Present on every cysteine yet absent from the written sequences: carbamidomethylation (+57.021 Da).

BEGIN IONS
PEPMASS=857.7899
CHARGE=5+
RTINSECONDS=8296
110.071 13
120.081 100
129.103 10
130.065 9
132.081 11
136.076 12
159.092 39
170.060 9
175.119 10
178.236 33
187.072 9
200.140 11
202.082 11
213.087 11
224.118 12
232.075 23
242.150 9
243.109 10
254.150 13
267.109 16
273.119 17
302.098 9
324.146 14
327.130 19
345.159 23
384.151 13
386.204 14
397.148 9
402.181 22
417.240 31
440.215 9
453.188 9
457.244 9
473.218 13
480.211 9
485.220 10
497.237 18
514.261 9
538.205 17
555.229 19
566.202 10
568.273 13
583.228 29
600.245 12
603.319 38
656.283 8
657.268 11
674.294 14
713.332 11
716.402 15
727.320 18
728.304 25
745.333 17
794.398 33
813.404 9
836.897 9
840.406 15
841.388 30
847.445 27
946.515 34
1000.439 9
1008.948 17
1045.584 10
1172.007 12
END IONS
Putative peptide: WSDGHPMQFENWR(+6)PNQPDNFFAAGEDCVVMIWHEK(+4), 90%
Mods: a heavy SILAC label on R13 and a SILAC label on K35
Chemical formula: C186[13C]6H260[2H]4N52O55S3
Theoretical neutral mass: 4283.9074 Da
Precursor mass error: +1.3 ppm
Share of listed intensity explained: 44%
Bond coverage: 9 of 34
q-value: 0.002
Protein: Aggrecan core protein (ACAN, P16112)
Position in protein: 2390-2424
Taxon: Homo sapiens
Neutral mass: 4283.913 Da
Residues whose order the peaks leave open: W1-H5, P6-Q16, P17-N19, F20-C27, H33-K35
Fragment ions: 110.071 immonium H | 120.081 immonium F | 132.081 y2-NH3^2 | 159.092 immonium W | 302.098 internal GED | 327.130 internal PDN | 397.148 internal SDGH | 417.240 y3 | 453.188 internal WHE | 555.229 a5 | 568.273 internal MIWH | 583.228 b5 | 603.319 y4 | 716.402 y5 | 745.333 y12-NH3^2 | 847.445 y6 | 946.515 y7 | 1000.439 b16-NH3^2 | 1008.948 b16^2 | 1045.584 y8 | 1172.007 b19^2

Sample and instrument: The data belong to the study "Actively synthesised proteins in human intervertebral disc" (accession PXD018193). Sample species: Homo sapiens. Conditions of this sample: material: nucleus pulposus; clinical group: adolescent idiopathic scoliosis (young, non-degenerated); treatment: ex vivo explant culture with heavy arginine and lysine in hypoxia (1% oxygen); time: 7 days; medium: arginine- and lysine-free alpha-MEM with 10% dialysed FBS, Arg6 and Lys4. The proteins were cleaved with trypsin. Acquisition: HCD on Orbitrap Fusion Lumos.